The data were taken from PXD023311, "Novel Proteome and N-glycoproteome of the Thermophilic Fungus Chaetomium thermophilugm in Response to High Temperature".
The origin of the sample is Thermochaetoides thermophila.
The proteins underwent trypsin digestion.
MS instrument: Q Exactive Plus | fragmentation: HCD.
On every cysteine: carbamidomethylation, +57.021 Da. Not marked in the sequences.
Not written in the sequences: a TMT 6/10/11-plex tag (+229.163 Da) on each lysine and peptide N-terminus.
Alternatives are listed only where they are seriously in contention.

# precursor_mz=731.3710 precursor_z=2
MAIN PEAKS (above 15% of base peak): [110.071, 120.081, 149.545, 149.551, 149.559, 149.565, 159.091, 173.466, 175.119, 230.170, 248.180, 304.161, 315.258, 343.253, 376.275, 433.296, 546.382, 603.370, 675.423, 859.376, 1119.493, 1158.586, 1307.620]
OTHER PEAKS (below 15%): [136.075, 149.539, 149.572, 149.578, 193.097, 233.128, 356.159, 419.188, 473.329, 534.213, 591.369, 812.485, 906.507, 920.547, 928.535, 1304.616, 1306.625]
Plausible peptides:
1. LPYPLDDDER: 99%
Modifications: only the fixed ones
Elemental formula: C62[13C]4H101N14[15N]O22
Bond coverage: 6 of 9
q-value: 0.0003
Protein match: WW domain-containing protein (CTHT_0053840, G0SBJ9)
Position in protein: 115-124
Taxon: Chaetomium thermophilum
Measured neutral mass: 1460.727 Da
Peak assignments:
  136.075 immonium Y
  175.119 y1
  230.170 cleaved tag
  304.161 y2
  315.258 a1
  343.253 b1
  419.188 y3
  534.213 y4
  603.370 b3
  859.376 y7
  928.535 b6
  1119.493 y9
  1158.586 b8